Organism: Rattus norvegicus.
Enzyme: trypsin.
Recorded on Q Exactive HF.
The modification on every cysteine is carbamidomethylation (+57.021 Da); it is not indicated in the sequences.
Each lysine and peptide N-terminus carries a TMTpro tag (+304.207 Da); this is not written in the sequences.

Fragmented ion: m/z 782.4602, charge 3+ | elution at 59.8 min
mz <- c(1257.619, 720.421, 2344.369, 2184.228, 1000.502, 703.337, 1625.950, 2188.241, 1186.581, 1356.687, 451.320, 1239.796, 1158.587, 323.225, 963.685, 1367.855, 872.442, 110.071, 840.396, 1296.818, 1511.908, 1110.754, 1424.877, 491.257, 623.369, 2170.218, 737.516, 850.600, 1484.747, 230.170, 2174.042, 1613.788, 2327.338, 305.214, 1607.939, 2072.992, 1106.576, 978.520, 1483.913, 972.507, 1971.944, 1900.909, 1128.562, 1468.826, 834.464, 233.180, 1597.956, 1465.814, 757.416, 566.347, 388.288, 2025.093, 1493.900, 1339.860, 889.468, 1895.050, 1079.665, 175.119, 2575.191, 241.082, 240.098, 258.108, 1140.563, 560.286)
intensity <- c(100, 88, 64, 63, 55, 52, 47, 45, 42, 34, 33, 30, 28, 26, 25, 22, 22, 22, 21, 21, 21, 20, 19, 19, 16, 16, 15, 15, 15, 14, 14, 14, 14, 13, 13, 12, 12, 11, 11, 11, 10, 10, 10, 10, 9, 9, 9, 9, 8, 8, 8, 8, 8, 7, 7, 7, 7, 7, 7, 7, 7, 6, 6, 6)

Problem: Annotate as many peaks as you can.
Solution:
| m/z | ion |
|---|---|
| 720.421 | y4 |
| 1625.950 | b10 |
| 451.320 | y1 |
| 1239.796 | b5 |
| 963.685 | b3 |
| 1367.855 | b7 |
| 1296.818 | b6 |
| 1511.908 | b9 |
| 1110.754 | b4 |
| 1424.877 | b8 |
| 623.369 | y3 |
| 737.516 | b1 |
| 850.600 | b2 |
| 305.214 | whole tag |
| 1607.939 | b10-H2O |
| 1106.576 | y9 |
| 978.520 | y7 |
| 1483.913 | a9 |
| 834.464 | y5 |
| 1597.956 | a10 |
| 566.347 | y2 |
| 1493.900 | b9-H2O |
| 1339.860 | a7 |
| 1895.050 | b13 |
| 240.098 | int(EGA-H2O) |
| 258.108 | int(EGA) |

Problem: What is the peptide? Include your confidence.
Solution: KLLFEGAGSNPGDK
Estimated probability: 0.99